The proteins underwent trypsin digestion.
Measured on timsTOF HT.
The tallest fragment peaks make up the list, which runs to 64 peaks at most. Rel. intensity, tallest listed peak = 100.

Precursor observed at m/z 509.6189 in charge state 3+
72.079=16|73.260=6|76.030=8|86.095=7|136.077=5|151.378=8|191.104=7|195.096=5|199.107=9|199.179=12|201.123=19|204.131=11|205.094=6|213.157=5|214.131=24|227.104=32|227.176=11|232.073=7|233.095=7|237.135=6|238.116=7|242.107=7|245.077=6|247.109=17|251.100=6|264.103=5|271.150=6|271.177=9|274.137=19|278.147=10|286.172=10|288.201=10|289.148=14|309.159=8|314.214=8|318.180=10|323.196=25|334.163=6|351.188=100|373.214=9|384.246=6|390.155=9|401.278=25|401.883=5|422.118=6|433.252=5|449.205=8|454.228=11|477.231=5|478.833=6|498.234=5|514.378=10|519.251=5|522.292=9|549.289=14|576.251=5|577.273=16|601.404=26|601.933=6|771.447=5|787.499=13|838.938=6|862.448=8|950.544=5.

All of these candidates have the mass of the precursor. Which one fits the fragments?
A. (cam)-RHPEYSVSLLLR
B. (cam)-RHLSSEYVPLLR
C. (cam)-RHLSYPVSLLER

The answer is A, (cam)-RHPEYSVSLLLR. Counting the matched b and y ions gives 8 for A, 3 for B and 2 for C.

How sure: probable
Fragment matches: [(72.079, "Imm-V"), (86.095, "Imm-L/I"), (136.077, "Imm-Y"), (214.131, "b1"), (271.177, "y2-NH3"), (274.137, "internal SVS"), (288.201, "y2"), (289.148, "b4++"), (323.196, "a2"), (334.163, "b2-NH3"), (351.188, "b2"), (498.234, "b8-H2O++"), (514.378, "y4"), (549.289, "a4"), (577.273, "b4"), (601.404, "y5"), (787.499, "y7")]